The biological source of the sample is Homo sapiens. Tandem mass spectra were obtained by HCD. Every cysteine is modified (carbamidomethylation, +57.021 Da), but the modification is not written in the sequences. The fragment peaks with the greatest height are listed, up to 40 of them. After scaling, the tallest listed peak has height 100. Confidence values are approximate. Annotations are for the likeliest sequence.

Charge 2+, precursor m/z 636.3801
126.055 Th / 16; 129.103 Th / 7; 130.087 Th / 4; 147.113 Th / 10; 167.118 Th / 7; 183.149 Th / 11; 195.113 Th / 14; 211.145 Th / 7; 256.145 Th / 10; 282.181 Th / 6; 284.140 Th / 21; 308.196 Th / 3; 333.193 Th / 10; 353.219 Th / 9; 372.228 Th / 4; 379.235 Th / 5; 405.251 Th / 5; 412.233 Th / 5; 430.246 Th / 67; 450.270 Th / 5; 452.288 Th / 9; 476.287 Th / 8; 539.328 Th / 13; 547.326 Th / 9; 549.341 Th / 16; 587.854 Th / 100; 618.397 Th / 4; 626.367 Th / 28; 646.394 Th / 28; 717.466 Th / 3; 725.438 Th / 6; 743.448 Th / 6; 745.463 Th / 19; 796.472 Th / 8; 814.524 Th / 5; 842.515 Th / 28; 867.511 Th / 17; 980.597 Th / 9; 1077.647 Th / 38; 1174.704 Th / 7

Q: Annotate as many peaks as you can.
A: 147.113 (y1); 333.193 (y2); 430.246 (y3); 626.367 (y5); 725.438 (y6); 796.472 (y7); 867.511 (y8); 980.597 (y9); 1077.647 (y10); 539.328 (y10^2); 1174.704 (y11); 587.854 (y11^2); 195.113 (b2); 405.251 (b4); 476.287 (b5); 547.326 (b6); 646.394 (b7); 743.448 (b8); 842.515 (b9); 129.103 (y1-18); 130.087 (y1-17); 412.233 (y3-18); 167.118 (a2); 618.397 (a7); 814.524 (a9); 183.149 (PL-28 internal); 211.145 (PL internal); 256.145 (PW-28 internal); 282.181 (PLA internal); 284.140 (PW internal); 308.196 (PPL internal); 353.219 (PLAA internal); 379.235 (PPLA internal); 450.270 (PPLAA internal); 452.288 (PLAAV internal); 549.341 (PPLAAV internal)

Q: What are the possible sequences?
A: PPPLAAVPVPWK - very strong

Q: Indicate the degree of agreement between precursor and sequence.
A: m/z calculated: 636.3792. Resulting error: +1.5 ppm.

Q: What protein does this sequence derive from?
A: Guanine nucleotide exchange factor for Rab-3A (RAB3IL1, Q8TBN0), residues 13 to 24.

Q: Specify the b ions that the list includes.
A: b2, b4, b5, b6, b7, b8 and b9.

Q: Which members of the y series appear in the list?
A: y1, y2, y3, y5, y6, y7, y8, y9, y10 and y11.